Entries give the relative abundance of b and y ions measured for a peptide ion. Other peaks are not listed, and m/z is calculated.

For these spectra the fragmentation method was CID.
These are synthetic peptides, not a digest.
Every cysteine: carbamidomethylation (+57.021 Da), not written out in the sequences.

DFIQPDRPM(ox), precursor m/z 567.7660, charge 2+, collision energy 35
166.053 / 0.120 y1
263.103 / 0.250 b2
376.187 / 0.320 b3
380.176 / 0.060 y6++
419.207 / 0.070 y3
436.718 / 0.220 y7++
485.243 / 0.070 b8++
504.245 / 0.270 b4
510.253 / 0.040 y8++
534.234 / 0.020 y4
631.287 / 1.000 y5
759.345 / 0.260 y6
872.426 / 0.100 b7
969.479 / 0.460 b8

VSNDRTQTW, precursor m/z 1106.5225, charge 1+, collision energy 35
416.178 / 0.040 b4
434.203 / 0.010 y3
572.279 / 0.200 b5
673.326 / 0.110 b6
691.352 / 1.000 y5
801.385 / 0.110 b7
806.379 / 0.080 y6
902.433 / 0.180 b8
920.422 / 0.850 y7
1007.454 / 0.050 y8

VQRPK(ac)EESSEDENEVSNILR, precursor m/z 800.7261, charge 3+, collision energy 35
288.203 / 0.200 y2
384.235 / 0.080 b3
401.287 / 0.110 y3
455.243 / 0.030 b7++
472.762 / 0.020 y8++
498.759 / 0.090 b8++
515.330 / 0.320 y4
542.275 / 0.070 b9++
594.796 / 0.020 y10++
602.362 / 1.000 y5
606.796 / 0.190 b10++
651.394 / 0.070 b5
659.318 / 0.020 y11++
664.310 / 0.270 b11++
701.430 / 0.700 y6
702.834 / 0.270 y12++
728.831 / 0.310 b12++
746.350 / 0.040 y13++
780.436 / 0.080 b6
785.853 / 0.320 b13++
810.871 / 0.010 y14++
830.473 / 0.270 y7
850.374 / 0.880 b14++
875.392 / 0.020 y15++
899.908 / 0.930 b15++
909.479 / 0.080 b7
943.424 / 0.300 b16++
944.516 / 0.310 y8
996.511 / 0.110 b8
1000.446 / 0.250 b17++
1008.971 / 0.110 y17++
1056.988 / 0.690 b18++
1073.559 / 0.090 y9
1083.543 / 0.060 b9
1087.022 / 0.110 y18++
1113.530 / 0.980 b19++
1188.585 / 0.140 y10
1212.585 / 0.060 b10
1317.628 / 0.030 y11
1327.612 / 0.030 b11
1404.660 / 0.020 y12
1456.655 / 0.040 b12
1491.692 / 0.010 y13

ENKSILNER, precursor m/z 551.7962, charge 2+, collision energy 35
175.119 / 0.210 y1
230.114 / 0.010 b4++
244.093 / 0.190 b2
266.148 / 0.020 y4++
286.656 / 0.020 b5++
304.162 / 0.250 y2
322.690 / 0.020 y5++
343.198 / 0.050 b6++
366.206 / 0.040 y6++
372.188 / 0.250 b3
400.219 / 0.040 b7++
418.204 / 0.570 y3
430.253 / 0.110 y7++
459.220 / 0.120 b4
464.740 / 0.160 b8++
487.275 / 1.000 y8++
531.289 / 0.830 y4
572.304 / 0.750 b5
644.373 / 0.240 y5
685.388 / 0.070 b6
731.405 / 0.920 y6
799.431 / 0.050 b7
859.500 / 0.160 y7
928.473 / 0.180 b8
973.543 / 0.110 y8

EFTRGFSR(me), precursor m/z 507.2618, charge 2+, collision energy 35
189.135 / 0.080 y1
240.632 / 0.050 y4++
276.167 / 0.060 y2
277.118 / 0.020 b2
318.682 / 0.030 y5++
369.206 / 0.060 y6++
423.235 / 0.060 y3
442.741 / 1.000 y7++
480.257 / 0.440 y4
534.267 / 0.070 b4
738.357 / 0.030 b6
825.389 / 0.120 b7

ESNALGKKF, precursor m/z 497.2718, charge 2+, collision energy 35
166.086 / 0.090 y1
217.082 / 0.020 b2
294.181 / 0.050 y2
331.125 / 0.010 b3
332.213 / 0.010 y6++
350.685 / 0.010 b7++
389.235 / 0.050 y7++
402.162 / 0.030 b4
414.732 / 0.190 b8++
422.276 / 0.050 y3
432.751 / 0.110 y8++
479.298 / 1.000 y4
515.246 / 0.020 b5
592.382 / 0.070 y5
663.419 / 0.040 y6
700.362 / 0.030 b7
777.462 / 0.040 y7
828.457 / 0.080 b8

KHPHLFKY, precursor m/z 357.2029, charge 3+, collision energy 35
182.081 / 0.050 y1
229.126 / 0.010 y3++
250.640 / 0.060 b4++
266.161 / 0.030 b2
285.668 / 0.100 y4++
307.182 / 0.030 b5++
310.176 / 0.020 y2
380.716 / 0.060 b6++
402.724 / 0.510 y6++
444.764 / 0.130 b7++
457.245 / 0.060 y3
471.253 / 1.000 y7++
500.273 / 0.020 b4
570.329 / 0.070 y4
707.388 / 0.050 y5